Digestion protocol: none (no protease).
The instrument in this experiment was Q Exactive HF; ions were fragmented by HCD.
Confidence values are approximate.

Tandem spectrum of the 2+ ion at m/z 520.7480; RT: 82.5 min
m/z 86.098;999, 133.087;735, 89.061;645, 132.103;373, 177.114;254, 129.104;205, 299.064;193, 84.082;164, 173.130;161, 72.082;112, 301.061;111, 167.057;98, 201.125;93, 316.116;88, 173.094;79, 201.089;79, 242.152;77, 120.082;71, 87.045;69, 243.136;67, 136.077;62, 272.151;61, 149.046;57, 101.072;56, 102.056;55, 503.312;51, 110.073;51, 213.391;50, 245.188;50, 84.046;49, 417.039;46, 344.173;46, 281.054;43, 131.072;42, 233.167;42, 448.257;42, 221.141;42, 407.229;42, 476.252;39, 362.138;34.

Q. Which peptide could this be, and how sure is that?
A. AEDYTESLL (near certain)

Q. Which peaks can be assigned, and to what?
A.
132.103 → y1
245.188 → y2
201.089 → b2
316.116 → b3
173.094 → a2
84.046 → immonium E-H2O
86.098 → immonium L/I
102.056 → immonium E
136.077 → immonium Y

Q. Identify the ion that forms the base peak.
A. m/z 86.098 is labelled immonium L/I, which refers to the immonium ion of leucine or isoleucine.

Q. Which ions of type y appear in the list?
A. y1 and y2.

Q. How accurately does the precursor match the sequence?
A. +10.1 ppm, based on a calculated m/z of 520.7428.

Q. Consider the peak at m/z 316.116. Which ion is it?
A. The identity of the m/z 316.116 peak is b3: the first 3 residues (AED), charge 1+.